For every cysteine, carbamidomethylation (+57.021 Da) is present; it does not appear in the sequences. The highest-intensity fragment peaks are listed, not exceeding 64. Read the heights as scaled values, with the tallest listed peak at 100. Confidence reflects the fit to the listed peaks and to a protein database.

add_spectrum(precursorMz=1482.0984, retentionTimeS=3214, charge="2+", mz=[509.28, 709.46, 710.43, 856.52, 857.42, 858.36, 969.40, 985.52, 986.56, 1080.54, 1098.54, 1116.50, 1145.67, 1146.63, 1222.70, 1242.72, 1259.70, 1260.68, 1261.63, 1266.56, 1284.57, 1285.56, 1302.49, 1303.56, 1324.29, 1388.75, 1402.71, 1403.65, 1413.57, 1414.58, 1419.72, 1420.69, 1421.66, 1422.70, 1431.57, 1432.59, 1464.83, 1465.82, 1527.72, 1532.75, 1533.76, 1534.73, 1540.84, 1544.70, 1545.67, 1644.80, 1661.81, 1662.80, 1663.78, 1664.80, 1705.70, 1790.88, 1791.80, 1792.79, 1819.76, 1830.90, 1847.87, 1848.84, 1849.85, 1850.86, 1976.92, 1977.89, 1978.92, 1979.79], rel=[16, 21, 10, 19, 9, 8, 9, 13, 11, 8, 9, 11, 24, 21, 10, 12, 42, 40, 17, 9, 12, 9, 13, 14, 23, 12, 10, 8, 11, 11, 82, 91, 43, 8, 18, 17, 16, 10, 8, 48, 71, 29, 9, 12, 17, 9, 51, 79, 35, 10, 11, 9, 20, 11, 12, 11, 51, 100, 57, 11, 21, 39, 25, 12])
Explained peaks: y5+ 509.28, y7+ +SL 709.46, y8+ +F 856.52, y9+ +E 985.52, y10+ +C 1145.67, y11+ +N 1259.70, y12+ +C 1419.72, y13+ +L 1532.75, y14+ +E 1661.81, y15+ +E 1790.88, y16+ +G 1847.87, y17+ +E 1976.92, b7+ 858.36, b9+ +EE 1116.50, b11+ +GE 1302.49, b12+ +E 1431.57, b13+ +L 1544.70, y12-NH3+ 1402.71, y14-NH3+ 1644.80, y16-NH3+ 1830.90, b8-H2O+ 969.40, b9-H2O+ 1098.54, b11-H2O+ 1284.57, b12-H2O+ 1413.57, y8+ isotope 857.42, y10+ isotope 1146.63, y11+ isotope 1260.68, b11-H2O+ isotope 1285.56, y12-NH3+ isotope 1403.65, b12-H2O+ isotope 1414.58, y12+ isotope 1420.69, b12+ isotope 1432.59
Interpretation: STEYFDDEEGEELCNCEFSLAYGAK
Assignment confidence: firm, 99%
Modifications: only the fixed ones
Mass error: +0.9 ppm
Matched intensity: 49%
Protein match: Elongation factor 3 (CHLRE_04g222700v5, A8ISZ1)
Protein positions: 433-457
Protein's organism: Chlamydomonas reinhardtii
Measured neutral mass: 2962.182 Da
Residues whose order the peaks leave open: S1-D7, S19-L20, A21-K25

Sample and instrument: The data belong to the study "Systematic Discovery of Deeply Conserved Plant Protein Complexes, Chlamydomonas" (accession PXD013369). This one is from Chlamydomonas reinhardtii. Conditions of this sample: run type: fraction series; material: whole cells; fraction: 50. enzyme=trypsin. These are CID spectra. The fragment scans are low resolution (about ±0.5 m/z).